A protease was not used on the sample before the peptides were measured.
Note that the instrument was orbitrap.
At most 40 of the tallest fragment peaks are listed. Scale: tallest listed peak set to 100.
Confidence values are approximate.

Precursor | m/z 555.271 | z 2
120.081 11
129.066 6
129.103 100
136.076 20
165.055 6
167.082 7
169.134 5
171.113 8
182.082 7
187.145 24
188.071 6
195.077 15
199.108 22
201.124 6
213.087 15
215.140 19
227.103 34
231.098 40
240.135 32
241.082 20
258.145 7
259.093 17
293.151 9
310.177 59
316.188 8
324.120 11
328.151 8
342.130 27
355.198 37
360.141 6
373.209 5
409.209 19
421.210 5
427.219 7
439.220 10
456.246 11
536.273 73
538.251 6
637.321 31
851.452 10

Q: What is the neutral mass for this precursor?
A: The calculation (m/z − 1.00728) × 2 returns 1108.527 Da.

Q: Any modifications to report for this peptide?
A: Negative.

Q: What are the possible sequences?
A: EETLTPEKY
Conf.: 0.99

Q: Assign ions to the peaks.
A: 136.076: immonium Y | 171.113: internal-TP-CO | 182.082: y1 | 187.145: internal-TL-CO | 199.108: internal-TP | 215.140: internal-TL | 227.103: internal-PE | 231.098: a2 | 240.135: internal-EK-H2O | 241.082: b2-H2O | 258.145: internal-EK | 259.093: b2 | 293.151: y2-NH3 | 310.177: y2 | 316.188: internal-TLT | 328.151: internal-TPE | 342.130: b3-H2O | 355.198: internal-PEK | 360.141: b3 | 421.210: y3-H2O | 439.220: y3 | 456.246: internal-TPEK | 536.273: y4 | 637.321: y5 | 851.452: y7

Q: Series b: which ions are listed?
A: b2 and b3.

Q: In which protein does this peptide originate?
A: Chloride intracellular channel protein 5 (CLIC5, Q9NZA1), residues 252 to 260.

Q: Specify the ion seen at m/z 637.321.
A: m/z 637.321 is assigned as y5, that is, the last 5 residues (TPEKY), charge 1+.

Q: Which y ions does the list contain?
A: y1, y2, y3, y4, y5 and y7.